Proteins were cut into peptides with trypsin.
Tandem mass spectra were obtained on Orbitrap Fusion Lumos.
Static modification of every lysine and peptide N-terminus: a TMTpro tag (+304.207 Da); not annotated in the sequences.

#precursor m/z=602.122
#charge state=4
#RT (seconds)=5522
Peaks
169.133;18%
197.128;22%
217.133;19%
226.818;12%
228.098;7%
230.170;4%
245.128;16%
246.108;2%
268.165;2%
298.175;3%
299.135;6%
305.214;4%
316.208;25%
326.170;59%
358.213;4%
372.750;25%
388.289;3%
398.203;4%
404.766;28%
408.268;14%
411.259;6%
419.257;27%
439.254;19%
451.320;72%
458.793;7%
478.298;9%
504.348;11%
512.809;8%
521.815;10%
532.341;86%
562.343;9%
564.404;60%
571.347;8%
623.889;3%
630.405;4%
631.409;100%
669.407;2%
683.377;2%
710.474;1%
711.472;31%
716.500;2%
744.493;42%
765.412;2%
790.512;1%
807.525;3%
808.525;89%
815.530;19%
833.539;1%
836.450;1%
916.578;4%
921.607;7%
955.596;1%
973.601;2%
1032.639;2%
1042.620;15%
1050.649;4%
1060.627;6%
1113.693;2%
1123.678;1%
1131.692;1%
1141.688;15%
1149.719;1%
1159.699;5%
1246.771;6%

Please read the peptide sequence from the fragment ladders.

Precursor neutral mass is 2404.459 Da (m/z 602.122, charge state 4+).

In the y series, reading runs from the C-terminus and begins at water plus a proton (19.018):
y1 451.320: +432.302 = K(+304.21)
y2 564.404: +113.084 = L/I
y3 711.472: +147.068 = F
y4 808.525: +97.053 = P
y5 921.607: +113.082 = L/I
y6 1050.649: +129.042 = E
y7 1149.719: +99.070 = V
y8 1246.771: +97.052 = P
From the final y ion to the full peptide (MH+): 1158.70 = a gap that this step does not resolve

Here is the b series, read from the N-terminus and starting from a proton (1.007):
b1 419.257: +418.250 = N with the terminal +304.21
b2 532.341: +113.084 = L/I
b3 631.409: +99.068 = V
b4 744.493: +113.084 = L/I
b5 815.530: +71.037 = A
b6 916.578: +101.048 = T
b7 973.601: +57.023 = G
b8 1060.627: +87.026 = S
b9 1159.699: +99.072 = V

Match: NIVIATGSVPVELPFLK, calculated mass 2404.459 Da. Caveat: nothing in these steps tells L from I.

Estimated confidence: high
Assigned peaks: int VP-CO = 169.13, int VP = 197.13, int PF-CO = 217.13, int TGS-H2O = 228.10, int PF = 245.13, int TGS = 246.11, whole tag = 305.21, int PVE = 326.17, int LPF = 358.21, y4++ = 404.77, b1 = 419.26, int PVEL = 439.25, y1 = 451.32, a2 = 504.35, b2 = 532.34, y2 = 564.40, y8++ = 623.89, b3 = 631.41, int PVELPF = 683.38, y3 = 711.47, a4 = 716.50, b4 = 744.49, y4-H2O = 790.51, y4 = 808.53, b5 = 815.53, b6 = 916.58, y5 = 921.61, b7-H2O = 955.60, b7 = 973.60, y6-H2O = 1032.64, b8-H2O = 1042.62, y6 = 1050.65, b8 = 1060.63, b9-H2O = 1141.69, y7 = 1149.72, b9 = 1159.70, y8 = 1246.77